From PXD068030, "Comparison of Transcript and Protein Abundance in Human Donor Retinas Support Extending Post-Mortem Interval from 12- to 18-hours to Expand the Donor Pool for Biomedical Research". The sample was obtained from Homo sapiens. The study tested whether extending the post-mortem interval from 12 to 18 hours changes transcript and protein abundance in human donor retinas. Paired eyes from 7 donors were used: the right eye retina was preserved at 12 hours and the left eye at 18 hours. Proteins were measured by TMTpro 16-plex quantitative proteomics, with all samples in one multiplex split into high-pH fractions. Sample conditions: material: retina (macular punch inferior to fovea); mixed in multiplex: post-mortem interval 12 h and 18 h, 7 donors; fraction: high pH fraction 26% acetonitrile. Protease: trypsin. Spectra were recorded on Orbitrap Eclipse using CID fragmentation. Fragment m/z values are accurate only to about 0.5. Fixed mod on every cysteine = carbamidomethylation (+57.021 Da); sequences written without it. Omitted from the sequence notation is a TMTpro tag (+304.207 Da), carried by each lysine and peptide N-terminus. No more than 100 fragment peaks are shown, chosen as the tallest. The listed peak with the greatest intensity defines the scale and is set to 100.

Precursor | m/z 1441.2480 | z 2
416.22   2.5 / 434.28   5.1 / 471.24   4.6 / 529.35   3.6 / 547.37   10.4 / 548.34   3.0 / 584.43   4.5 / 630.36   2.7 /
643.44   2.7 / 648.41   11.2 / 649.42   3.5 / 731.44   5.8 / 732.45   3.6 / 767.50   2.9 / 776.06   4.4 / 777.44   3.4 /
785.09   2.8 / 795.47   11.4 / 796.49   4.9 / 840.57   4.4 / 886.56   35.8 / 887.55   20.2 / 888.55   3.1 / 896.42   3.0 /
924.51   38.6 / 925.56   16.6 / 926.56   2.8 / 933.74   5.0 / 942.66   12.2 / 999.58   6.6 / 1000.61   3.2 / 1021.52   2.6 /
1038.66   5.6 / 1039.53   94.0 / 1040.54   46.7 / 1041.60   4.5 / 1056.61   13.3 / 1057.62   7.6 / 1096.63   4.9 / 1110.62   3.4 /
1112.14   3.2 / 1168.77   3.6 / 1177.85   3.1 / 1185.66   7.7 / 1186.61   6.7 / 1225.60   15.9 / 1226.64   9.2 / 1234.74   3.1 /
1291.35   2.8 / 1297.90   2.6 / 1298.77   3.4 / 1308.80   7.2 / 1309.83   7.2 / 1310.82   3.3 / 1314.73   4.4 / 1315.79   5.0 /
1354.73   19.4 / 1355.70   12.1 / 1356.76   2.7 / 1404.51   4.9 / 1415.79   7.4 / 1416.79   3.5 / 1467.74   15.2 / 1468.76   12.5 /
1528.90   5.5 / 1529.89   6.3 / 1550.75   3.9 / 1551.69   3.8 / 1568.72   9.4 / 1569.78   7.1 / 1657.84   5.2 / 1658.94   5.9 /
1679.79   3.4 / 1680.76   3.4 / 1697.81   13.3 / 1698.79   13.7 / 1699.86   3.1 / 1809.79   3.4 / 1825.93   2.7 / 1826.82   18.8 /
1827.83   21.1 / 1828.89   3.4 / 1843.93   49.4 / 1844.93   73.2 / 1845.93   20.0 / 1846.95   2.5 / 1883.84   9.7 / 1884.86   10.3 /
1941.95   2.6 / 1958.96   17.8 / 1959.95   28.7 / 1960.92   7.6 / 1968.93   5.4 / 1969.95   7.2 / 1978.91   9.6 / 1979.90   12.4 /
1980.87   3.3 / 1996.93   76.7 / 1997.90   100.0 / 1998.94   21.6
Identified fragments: y3 at 416.22 | b1 at 434.28 | b2 at 547.37 | b2 13C at 548.34 | b3-H2O at 630.36 | b3 at 648.41 | b3 13C at 649.42 | a4 at 767.50 | b4-H2O at 777.44 | b4 at 795.47 | b4 13C at 796.49 | y7 at 886.56 | y7 13C at 887.55 | a5 at 896.42 | b5 at 924.51 | b5 13C at 925.56 | y8 at 999.58 | y8 13C at 1000.61 | b6-NH3 at 1021.52 | y9 at 1056.61 | y9 13C at 1057.62 | y10 at 1185.66 | y10 13C at 1186.61 | y11 at 1314.73 | y12 at 1415.79 | y12 13C at 1416.79 | y13 at 1528.90 | y13 13C at 1529.89 | b11-NH3 at 1550.75 | b11-NH3 13C at 1551.69 | y14 at 1657.84 | y14 13C at 1658.94 | b12-NH3 at 1679.79 | b12-NH3 13C at 1680.76 | y16 at 1843.93 | b15-NH3 at 1978.91 | b15-NH3 13C at 1979.90
Leading candidate: EITFENGEELTEEGLPFLILFH
Confidence in the match: very high, 99%
Runners-up: -
PTMs: only the fixed ones | Calculated monoisotopic mass: 2880.4758 Da | Intensity explained: 29%